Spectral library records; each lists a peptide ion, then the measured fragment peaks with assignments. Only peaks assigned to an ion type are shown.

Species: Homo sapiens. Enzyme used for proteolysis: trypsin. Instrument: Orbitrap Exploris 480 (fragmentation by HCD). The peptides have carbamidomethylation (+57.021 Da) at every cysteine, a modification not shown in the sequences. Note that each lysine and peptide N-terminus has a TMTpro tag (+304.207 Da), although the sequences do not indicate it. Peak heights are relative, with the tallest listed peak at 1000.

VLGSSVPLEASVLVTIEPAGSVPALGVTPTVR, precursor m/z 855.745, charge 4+
[141.101 125] (internal PA-CO)
[169.096 174] (internal PA)
[175.118 40] (y1)
[183.148 80] (internal PL-CO)
[187.143 39] (internal TI-CO)
[211.143 93] (internal PL)
[215.138 32] (internal TI)
[226.117 84] (internal PAG)
[243.133 25] (internal LE)
[282.180 41] (internal PAL)
[296.195 47] (internal LVT-H2O)
[313.149 57] (internal PAGS)
[314.206 25] (internal LVT)
[339.201 31] (internal PALG)
[340.185 268] (internal PLE)
[404.281 68] (b1)
[411.221 122] (internal PLEA)
[412.217 37] (internal PAGSV)
[455.259 26] (y4-NH3)
[472.285 81] (y4)
[498.253 40] (internal PLEAS)
[505.800 91] (y10^2)
[517.364 48] (b2)
[573.332 94] (y5)
[661.417 43] (b4)
[672.401 59] (y6)
[711.406 48] (y15^2)
[729.422 355] (y7)
[730.434 189] (b5-H2O)
[748.448 212] (b5)
[819.523 55] (a6)
[829.506 219] (b6-H2O)
[842.505 152] (y8)
[847.516 1000] (b6)
[913.541 83] (y9)
[1010.594 935] (y10)
[1057.652 58] (b8)
[1109.662 35] (y11)
[1186.694 36] (b9)
[1196.694 25] (y12)
[1253.715 49] (y13)
[1326.753 53] (b11-H2O)
[1421.804 157] (y15)
[1550.846 29] (y16)
Probability: 99%

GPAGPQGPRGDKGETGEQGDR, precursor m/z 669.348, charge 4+
[158.092 76] (y1-NH3)
[175.118 1000] (y1)
[305.213 261] (whole tag)
[362.235 185] (b1)
[475.224 234] (y4)
[530.323 144] (b3)
[587.346 332] (b4)
[638.352 82] (b14^3)
[647.843 145] (b11^2)
[664.845 122] (precursor-H2O^4)
[690.853 194] (y10^2)
[734.056 139] (b17^3)
[762.335 149] (y7)
[771.720 97] (y20^3)
[776.741 67] (b18^3)
[776.877 61] (y12^2)
[834.086 388] (b20^3)
[894.943 66] (y14-NH3^2)
[923.447 108] (y15-NH3^2)
[948.396 87] (y9)
[1073.030 86] (y18^2)
[1157.078 159] (y20^2)
Probability: 99%

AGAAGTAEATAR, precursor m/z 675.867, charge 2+
[112.087 88] (R-NH3 immonium)
[157.108 82] (y1-H2O)
[158.092 170] (y1-NH3)
[175.119 1000] (y1)
[229.129 151] (y2-NH3)
[246.155 152] (y2)
[305.214 245] (whole tag)
[330.177 158] (y3-NH3)
[348.256 220] (a1)
[376.251 547] (b1)
[401.213 84] (y4-NH3)
[418.240 919] (y4)
[433.272 259] (b2)
[476.314 83] (a3)
[504.309 318] (b3)
[575.346 301] (b4)
[618.320 149] (y6)
[632.368 217] (b5)
[666.861 171] (precursor-H2O^2)
[715.405 110] (b6-H2O)
[719.368 112] (y7)
[733.415 292] (b6)
[776.389 292] (y8)
[786.442 76] (b7-H2O)
[804.450 280] (b7)
[847.425 393] (y9)
[918.461 211] (y10)
[933.495 431] (b8)
[975.483 924] (y11)
[1004.532 164] (b9)
[1105.581 110] (b10)
Probability: 99%